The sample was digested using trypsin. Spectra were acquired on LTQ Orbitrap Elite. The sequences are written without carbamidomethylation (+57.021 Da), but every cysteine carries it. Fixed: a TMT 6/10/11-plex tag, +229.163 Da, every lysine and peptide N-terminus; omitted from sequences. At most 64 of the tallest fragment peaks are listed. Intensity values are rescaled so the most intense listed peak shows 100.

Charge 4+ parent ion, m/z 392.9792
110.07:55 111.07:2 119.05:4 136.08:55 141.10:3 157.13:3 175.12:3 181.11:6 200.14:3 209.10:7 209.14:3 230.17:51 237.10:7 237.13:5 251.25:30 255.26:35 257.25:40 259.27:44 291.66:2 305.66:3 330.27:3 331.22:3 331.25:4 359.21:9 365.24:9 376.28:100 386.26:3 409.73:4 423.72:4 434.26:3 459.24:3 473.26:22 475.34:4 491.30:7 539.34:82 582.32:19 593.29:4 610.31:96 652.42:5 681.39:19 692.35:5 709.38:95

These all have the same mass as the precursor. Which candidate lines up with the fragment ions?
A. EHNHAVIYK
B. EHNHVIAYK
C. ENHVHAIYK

Choice C, ENHVHAIYK. How many b and y ions match? 7 for A, 6 for B and 10 for C.

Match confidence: very strong
Matched peaks:
  136.08 immonium Y
  181.11 int(HA-CO)
  209.10 int(HA)
  209.14 int(HV-CO)
  230.17 intact tag
  237.13 int(HV)
  305.66 b3++
  331.22 a1+
  359.21 b1+
  376.28 y1+
  423.72 b5++
  459.24 b6++
  473.26 b2+
  539.34 y2+
  582.32 a3+
  593.29 b3-NH3+
  610.31 b3+
  652.42 y3+
  681.39 a4+
  692.35 b4-NH3+
  709.38 b4+